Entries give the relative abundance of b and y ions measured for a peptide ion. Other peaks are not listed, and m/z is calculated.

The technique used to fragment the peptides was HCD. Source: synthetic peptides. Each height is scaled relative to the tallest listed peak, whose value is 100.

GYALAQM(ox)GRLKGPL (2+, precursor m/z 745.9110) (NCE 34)
- 221.092  65.0 "b2+"
- 229.155  31.0 "y2+"
- 286.176  20.0 "y3+"
- 292.129  100.0 "b3+"
- 405.213  9.0 "b4+"
- 414.271  10.0 "y4+"
- 476.250  4.0 "b5+"
- 508.289  4.0 "y9++"
- 527.355  3.0 "y5+"
- 543.808  9.0 "y10++"
- 600.350  10.0 "y11++"
- 603.327  1.0 "b11++"
- 631.837  3.0 "b12++"
- 635.869  7.0 "y12++"
- 680.364  1.0 "b13++"
- 683.456  3.0 "y6+"
- 740.478  21.0 "y7+"
- 887.513  12.0 "y8+"
- 964.467  2.0 "b9+"
- 1015.572  14.0 "y9+"
- 1077.551  2.0 "b10+"
- 1086.609  23.0 "y10+"
- 1199.693  7.0 "y11+"
- 1205.646  6.0 "b11+"
- 1262.667  4.0 "b12+"
- 1270.730  3.0 "y12+"

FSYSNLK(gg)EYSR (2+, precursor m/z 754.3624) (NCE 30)
- 175.119  12.0 "y1+"
- 235.108  29.0 "b2+"
- 262.151  21.0 "y2+"
- 398.171  4.0 "b3+"
- 425.214  34.0 "y3+"
- 455.243  7.0 "y6++"
- 485.203  6.0 "b4+"
- 512.265  9.0 "y7++"
- 554.257  64.0 "y4+"
- 555.781  16.0 "y8++"
- 599.246  3.0 "b5+"
- 637.312  30.0 "y9++"
- 667.307  4.0 "b10++"
- 680.828  15.0 "y10++"
- 712.330  7.0 "b6+"
- 796.395  95.0 "y5+"
- 909.479  51.0 "y6+"
- 954.468  5.0 "b7+"
- 1023.522  57.0 "y7+"
- 1083.510  2.0 "b8+"
- 1110.554  100.0 "y8+"
- 1246.574  2.0 "b9+"
- 1273.617  32.0 "y9+"
- 1360.649  13.0 "y10+"

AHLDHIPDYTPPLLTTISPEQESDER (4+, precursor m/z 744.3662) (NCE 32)
- 175.119  9.0 "y1+"
- 209.103  8.0 "b2+"
- 287.640  2.0 "b5++"
- 304.162  33.0 "y2+"
- 322.187  2.0 "b3+"
- 344.182  4.0 "b6++"
- 419.188  3.0 "y3+"
- 420.872  8.0 "b11+++"
- 437.214  4.0 "b4+"
- 450.222  5.0 "b8++"
- 453.223  5.0 "b12+++"
- 490.917  2.0 "b13+++"
- 495.212  39.0 "y8++"
- 506.221  11.0 "y4+"
- 528.612  3.0 "b14+++"
- 531.754  7.0 "b9++"
- 538.728  18.0 "y9++"
- 574.273  26.0 "b5+"
- 582.278  29.0 "b10++"
- 630.804  14.0 "b11++"
- 635.263  10.0 "y5+"
- 679.330  18.0 "b12++"
- 687.357  49.0 "b6+"
- 735.872  55.0 "b13++"
- 763.322  18.0 "y6+"
- 784.410  5.0 "b7+"
- 792.414  17.0 "b14++"
- 842.938  2.0 "b15++"
- 892.364  12.0 "y7+"
- 899.437  5.0 "b8+"
- 906.455  4.0 "y16++"
- 989.417  100.0 "y8+"
- 1062.500  9.0 "b9+"
- 1076.449  78.0 "y9+"
- 1163.548  32.0 "b10+"
- 1189.533  18.0 "y10+"
- 1290.581  7.0 "y11+"
- 1391.629  4.0 "y12+"

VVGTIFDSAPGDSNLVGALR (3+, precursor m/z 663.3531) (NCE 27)
- 175.119  14.0 "y1+"
- 199.144  25.0 "b2+"
- 256.166  4.0 "b3+"
- 288.203  8.0 "y2+"
- 357.213  4.0 "b4+"
- 416.262  95.0 "y4+"
- 470.297  7.0 "b5+"
- 515.330  100.0 "y5+"
- 549.799  80.0 "y11++"
- 628.414  22.0 "y6+"
- 742.457  12.0 "y7+"
- 829.489  9.0 "y8+"
- 890.462  12.0 "b9+"
- 895.458  6.0 "y18++"
- 944.516  6.0 "y9+"
- 1001.537  12.0 "y10+"
- 1098.590  34.0 "y11+"
- 1159.563  4.0 "b12+"

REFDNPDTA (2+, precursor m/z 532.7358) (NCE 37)
- 191.103  18.0 "y2+"
- 286.151  5.0 "b2+"
- 380.175  1.0 "b6++"
- 403.182  3.0 "y4+"
- 433.219  6.0 "b3+"
- 548.246  60.0 "b4+"
- 662.289  100.0 "b5+"
- 759.342  2.0 "b6+"
- 874.369  33.0 "b7+"

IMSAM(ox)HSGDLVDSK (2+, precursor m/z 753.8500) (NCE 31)
- 147.113  20.0 "y1+"
- 234.145  100.0 "y2+"
- 245.132  16.8 "b2+"
- 332.164  7.4 "b3+"
- 349.172  45.3 "y3+"
- 448.240  12.6 "y4+"
- 552.753  6.3 "y10++"
- 561.324  18.9 "y5+"
- 588.272  7.4 "y11++"
- 631.788  38.9 "y12++"
- 637.281  4.2 "b12++"
- 687.295  6.3 "b6+"
- 697.308  15.8 "y13++"
- 733.373  15.8 "y7+"
- 820.405  38.9 "y8+"
- 946.376  16.8 "b9+"
- 957.464  31.6 "y9+"
- 1059.460  11.6 "b10+"
- 1158.528  4.2 "b11+"
- 1262.568  11.6 "y12+"
- 1273.555  16.8 "b12+"

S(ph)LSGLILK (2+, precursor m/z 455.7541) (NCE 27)
- 147.113  82.0 "y1+"
- 260.197  49.0 "y2+"
- 281.090  13.0 "b2+"
- 368.122  5.0 "b3+"
- 373.281  19.0 "y3+"
- 486.365  6.0 "y4+"
- 543.386  29.0 "y5+"
- 630.419  100.0 "y6+"